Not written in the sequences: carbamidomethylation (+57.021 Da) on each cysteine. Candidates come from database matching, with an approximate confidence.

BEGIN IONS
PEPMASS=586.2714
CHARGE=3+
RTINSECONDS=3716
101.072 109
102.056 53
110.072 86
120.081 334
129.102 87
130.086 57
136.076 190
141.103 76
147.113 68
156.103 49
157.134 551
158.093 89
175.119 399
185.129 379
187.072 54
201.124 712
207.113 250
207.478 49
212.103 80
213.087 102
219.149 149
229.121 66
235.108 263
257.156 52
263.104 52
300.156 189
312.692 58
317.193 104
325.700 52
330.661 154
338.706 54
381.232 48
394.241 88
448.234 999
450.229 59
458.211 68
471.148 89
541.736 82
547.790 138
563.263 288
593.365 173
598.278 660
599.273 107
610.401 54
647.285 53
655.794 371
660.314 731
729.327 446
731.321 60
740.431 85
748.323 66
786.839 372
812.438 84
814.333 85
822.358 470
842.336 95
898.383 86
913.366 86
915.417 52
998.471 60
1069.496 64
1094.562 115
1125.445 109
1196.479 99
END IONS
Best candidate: not identified
Observed mass: 1755.792 Da

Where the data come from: Taxonomy: Arabidopsis thaliana. The study asks how the receptor-like kinase FERONIA controls ABA-mediated seed germination through the cytoplasmic kinase CARK1. The single deposited run is an LC-MS/MS analysis of CARK1 protein pulled down by immunoprecipitation, used to map the residues that FER phosphorylates. The digest was prepared with trypsin. The spectra come from Q Exactive HF, and fragmentation was by HCD.